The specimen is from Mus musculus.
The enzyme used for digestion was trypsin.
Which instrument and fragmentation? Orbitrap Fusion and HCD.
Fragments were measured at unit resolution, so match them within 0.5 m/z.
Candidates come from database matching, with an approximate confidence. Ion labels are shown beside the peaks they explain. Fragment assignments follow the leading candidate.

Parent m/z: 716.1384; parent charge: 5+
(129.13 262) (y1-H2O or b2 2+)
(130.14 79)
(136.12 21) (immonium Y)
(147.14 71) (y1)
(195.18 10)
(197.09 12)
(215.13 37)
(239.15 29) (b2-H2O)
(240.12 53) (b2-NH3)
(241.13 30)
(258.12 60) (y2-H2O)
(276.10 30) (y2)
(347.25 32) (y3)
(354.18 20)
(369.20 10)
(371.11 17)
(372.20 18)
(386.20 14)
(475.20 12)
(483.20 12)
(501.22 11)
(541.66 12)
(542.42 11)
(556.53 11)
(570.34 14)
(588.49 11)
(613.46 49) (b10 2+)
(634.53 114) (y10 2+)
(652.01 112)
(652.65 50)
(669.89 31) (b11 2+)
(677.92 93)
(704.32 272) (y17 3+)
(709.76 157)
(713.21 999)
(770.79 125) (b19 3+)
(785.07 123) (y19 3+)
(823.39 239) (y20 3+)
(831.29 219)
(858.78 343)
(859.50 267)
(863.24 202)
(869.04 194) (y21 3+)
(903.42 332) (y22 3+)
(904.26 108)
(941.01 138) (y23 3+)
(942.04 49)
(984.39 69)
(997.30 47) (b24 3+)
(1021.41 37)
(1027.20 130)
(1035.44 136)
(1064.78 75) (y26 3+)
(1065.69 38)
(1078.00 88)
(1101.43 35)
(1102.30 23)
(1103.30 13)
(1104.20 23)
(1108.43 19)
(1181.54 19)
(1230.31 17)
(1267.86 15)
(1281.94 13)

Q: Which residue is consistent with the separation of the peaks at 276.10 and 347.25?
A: The residue matching the gap of 71.15 is alanine (A), residue mass 71.04.

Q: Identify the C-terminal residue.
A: Residue: lysine (K).

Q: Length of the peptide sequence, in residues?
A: 29 residues long.

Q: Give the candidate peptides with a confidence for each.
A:
* KQELEEICHDLEARVEEEEERCQYLQAEK: confident

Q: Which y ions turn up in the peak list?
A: y1, y2, y3, y10, y17, y19, y20, y21, y22, y23 and y26.

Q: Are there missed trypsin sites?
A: No cut occurred after K1, R14 and R21, so the count is 3.